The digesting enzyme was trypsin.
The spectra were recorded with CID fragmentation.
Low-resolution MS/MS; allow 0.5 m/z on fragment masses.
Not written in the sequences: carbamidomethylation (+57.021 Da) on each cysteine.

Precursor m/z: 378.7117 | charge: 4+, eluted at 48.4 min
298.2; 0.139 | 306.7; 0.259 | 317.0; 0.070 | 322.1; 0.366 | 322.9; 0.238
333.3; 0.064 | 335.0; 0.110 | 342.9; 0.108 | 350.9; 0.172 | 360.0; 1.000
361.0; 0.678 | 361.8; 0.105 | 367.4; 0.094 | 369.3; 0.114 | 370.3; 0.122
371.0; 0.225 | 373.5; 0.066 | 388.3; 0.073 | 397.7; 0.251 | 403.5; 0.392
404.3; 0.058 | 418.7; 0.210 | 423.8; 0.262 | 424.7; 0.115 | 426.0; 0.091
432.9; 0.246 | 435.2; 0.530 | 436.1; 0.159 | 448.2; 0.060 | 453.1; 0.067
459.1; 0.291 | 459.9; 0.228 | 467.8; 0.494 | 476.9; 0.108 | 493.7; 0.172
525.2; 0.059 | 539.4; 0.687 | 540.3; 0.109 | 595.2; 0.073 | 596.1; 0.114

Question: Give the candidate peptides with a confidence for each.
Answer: RGRYLTVACIFR
Match probability: 95%

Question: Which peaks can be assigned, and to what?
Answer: 322.1 y2, 360.0 b9 3+, 370.3 b3, 423.8 b7 2+, 435.2 y3, 436.1 y3 isotope, 459.1 b8 2+, 539.4 b9 2+, 595.2 y4, 596.1 b10 2+

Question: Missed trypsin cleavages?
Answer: Uncut after R1 and R3; total 2.

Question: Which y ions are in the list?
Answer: y2, y3 and y4.

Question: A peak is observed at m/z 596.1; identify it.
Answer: m/z 596.1 is b10 2+: the first 10 residues (RGRYLTVACI), charge 2+.